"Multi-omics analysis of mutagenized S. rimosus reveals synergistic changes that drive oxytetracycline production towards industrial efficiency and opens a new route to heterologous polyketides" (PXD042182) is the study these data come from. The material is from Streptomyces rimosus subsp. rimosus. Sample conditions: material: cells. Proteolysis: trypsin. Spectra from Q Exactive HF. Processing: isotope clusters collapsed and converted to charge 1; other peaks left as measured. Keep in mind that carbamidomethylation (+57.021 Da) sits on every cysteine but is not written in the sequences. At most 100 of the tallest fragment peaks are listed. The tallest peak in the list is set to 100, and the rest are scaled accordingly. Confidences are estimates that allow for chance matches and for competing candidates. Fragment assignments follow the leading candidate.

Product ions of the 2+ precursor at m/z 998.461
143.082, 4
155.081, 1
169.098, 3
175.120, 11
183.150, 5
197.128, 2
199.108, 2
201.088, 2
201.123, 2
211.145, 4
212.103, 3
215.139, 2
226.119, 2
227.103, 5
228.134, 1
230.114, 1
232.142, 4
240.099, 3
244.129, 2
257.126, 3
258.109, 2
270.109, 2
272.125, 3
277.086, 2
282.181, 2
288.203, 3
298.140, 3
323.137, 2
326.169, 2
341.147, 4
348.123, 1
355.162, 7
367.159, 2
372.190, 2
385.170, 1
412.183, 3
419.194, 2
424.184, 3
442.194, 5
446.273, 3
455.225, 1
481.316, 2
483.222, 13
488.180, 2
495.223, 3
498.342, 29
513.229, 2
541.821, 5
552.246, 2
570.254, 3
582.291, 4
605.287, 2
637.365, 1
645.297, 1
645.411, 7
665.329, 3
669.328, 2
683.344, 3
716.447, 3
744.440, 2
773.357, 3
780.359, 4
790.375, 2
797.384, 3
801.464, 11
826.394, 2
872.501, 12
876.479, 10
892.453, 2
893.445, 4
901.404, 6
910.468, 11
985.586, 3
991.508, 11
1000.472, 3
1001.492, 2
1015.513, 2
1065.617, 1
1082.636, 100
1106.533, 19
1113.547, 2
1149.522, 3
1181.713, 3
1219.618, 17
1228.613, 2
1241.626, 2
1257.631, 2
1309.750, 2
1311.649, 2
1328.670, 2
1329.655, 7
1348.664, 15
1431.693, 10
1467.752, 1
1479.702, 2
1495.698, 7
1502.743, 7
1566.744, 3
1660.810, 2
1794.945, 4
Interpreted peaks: y1 at 175.120 | y2 at 288.203 | y4 at 498.342 | y5 at 645.411 | y6 at 716.447 | y7 at 876.479 | y8 at 991.508 | y9 at 1106.533 | y10 at 1219.618 | y11 at 1348.664 | y12 at 1495.698 | y13 at 1566.744 | b2 at 143.082 | b3 at 272.125 | y4-17 at 481.316 | y12-64 at 1431.693 | y13-64 at 1502.743 | y15-64 at 1660.810 | b5-18 at 412.183 | b6-18 at 483.222 | b9-64 at 826.394 | a3 at 244.129 | int(GTA-18) at 212.103 | int(GTA) at 230.114 | int(AEG-18) at 240.099 | int(AEG) at 258.109 | int(AM(ox)E) at 348.123
Sequence: AAEGTAM(ox)ELDDCAFPLLR, probability 99%
PTMs: oxidation on M7 | Chemical formula: C84H134N22O30S2 | Monoisotopic mass: 1994.9078 Da | Explained intensity: 38% | Cleavages seen: 14 of 17 | Species: Streptomyces rimosus | Neutral mass: 1994.907 Da | Residues whose order the peaks leave open: G4-T5, P15-L16